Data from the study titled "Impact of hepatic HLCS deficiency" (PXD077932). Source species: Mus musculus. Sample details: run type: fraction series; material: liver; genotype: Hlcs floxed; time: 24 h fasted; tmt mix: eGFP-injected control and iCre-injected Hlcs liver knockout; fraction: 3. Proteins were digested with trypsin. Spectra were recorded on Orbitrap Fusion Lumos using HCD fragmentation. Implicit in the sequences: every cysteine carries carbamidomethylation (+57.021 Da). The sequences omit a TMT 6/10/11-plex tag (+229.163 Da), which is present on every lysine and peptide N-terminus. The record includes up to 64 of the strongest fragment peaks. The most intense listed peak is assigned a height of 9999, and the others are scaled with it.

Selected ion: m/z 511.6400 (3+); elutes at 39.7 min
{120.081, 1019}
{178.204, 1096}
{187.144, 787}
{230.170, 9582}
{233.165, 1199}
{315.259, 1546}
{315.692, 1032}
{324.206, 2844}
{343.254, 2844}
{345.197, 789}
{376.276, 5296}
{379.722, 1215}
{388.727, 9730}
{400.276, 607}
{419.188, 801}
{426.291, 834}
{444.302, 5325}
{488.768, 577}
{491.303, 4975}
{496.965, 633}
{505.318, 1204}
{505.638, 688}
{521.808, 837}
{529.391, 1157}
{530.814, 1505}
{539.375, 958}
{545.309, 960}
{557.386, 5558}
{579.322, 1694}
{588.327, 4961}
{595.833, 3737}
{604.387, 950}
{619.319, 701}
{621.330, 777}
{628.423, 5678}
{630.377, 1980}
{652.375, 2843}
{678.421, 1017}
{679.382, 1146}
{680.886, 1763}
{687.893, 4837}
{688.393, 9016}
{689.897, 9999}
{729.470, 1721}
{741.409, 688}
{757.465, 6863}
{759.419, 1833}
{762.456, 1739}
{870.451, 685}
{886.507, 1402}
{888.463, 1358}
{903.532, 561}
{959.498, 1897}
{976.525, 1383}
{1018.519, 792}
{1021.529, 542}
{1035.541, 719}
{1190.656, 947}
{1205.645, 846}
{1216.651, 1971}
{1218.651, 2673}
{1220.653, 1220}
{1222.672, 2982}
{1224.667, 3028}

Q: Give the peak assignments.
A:
230.17  intact tag
315.26  a(1)+
315.69  y(3)-NH3++
324.21  y(3)++
343.25  b(1)+
376.28  y(1)+
379.72  y(4)-H2O++
388.73  y(4)++
426.29  b(2)-H2O+
444.30  b(2)+
488.77  y(6)++
491.30  y(2)+
505.64  p-H2O+++
521.81  b(7)++
529.39  a(3)+
539.38  b(3)-H2O+
545.31  y(7)++
557.39  b(3)+
579.32  b(8)++
595.83  y(8)++
628.42  b(4)+
630.38  y(3)-NH3+
729.47  a(5)+
757.47  b(5)+
759.42  y(4)-NH3+
886.51  b(6)+
888.46  y(5)-NH3+
959.50  y(6)-NH3+
976.53  y(6)+
1190.66  y(8)+

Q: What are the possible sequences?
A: {"LTIAEERDK": 0.99}

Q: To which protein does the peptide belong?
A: Small ribosomal subunit protein eS4 (Rps4x, P62702), residues 246 to 254; the same sequence is also encoded elsewhere (other genes: 1).

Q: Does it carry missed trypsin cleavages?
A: 1, namely after R7.

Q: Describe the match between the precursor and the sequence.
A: Compared with the calculated m/z (511.6398), the error amounts to +0.4 ppm.